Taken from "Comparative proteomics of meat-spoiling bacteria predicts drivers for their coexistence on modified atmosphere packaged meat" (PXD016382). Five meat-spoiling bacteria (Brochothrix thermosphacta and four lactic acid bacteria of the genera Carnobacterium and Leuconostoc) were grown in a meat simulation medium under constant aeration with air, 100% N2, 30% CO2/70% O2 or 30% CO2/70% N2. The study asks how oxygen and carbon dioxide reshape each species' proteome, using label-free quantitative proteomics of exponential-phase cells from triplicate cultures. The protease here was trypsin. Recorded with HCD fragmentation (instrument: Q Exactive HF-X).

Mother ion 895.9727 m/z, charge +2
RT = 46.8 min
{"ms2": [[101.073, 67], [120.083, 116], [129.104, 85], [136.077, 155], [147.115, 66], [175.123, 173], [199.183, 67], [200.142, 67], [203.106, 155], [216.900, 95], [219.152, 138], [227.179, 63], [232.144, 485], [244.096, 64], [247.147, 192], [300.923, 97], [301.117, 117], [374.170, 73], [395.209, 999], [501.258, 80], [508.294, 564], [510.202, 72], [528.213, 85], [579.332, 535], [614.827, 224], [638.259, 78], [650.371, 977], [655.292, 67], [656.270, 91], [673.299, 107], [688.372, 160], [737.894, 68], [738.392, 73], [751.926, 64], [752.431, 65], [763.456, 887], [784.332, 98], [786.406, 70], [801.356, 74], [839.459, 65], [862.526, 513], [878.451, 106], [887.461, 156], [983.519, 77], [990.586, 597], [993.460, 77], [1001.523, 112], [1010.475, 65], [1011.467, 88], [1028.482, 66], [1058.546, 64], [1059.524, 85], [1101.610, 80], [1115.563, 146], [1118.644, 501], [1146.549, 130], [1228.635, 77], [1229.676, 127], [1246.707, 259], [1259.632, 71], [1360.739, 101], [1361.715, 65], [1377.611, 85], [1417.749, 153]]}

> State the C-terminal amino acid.
Arginine, i.e. R.

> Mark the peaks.
  175.123 y1
  232.144 y2
  395.209 y3
  508.294 y4
  579.332 y5
  650.371 y6
  763.456 y7
  862.526 y8
  990.586 y9
  1118.644 y10
  1246.707 y11
  1360.739 y12
  203.106 b2
  374.170 b4
  673.299 b7
  801.356 b8
  1028.482 b10
  1101.610 y10-NH3
  1229.676 y11-NH3
  786.406 y15-NH3^2+
  528.213 b6-NH3
  655.292 b7-H2O
  656.270 b7-NH3
  784.332 b8-NH3
  1010.475 b10-H2O
  1011.467 b10-NH3
  887.461 precursor-NH3^2+
  101.073 Imm-Q
  136.077 Imm-Y

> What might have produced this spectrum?
TTGNGNQQQVIAAIYGR, 99%

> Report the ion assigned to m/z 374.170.
The peak at m/z 374.170 is assigned to b4, which represents the first 4 residues (TTGN), charge 1+.

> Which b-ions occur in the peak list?
b2, b4, b7, b8 and b10.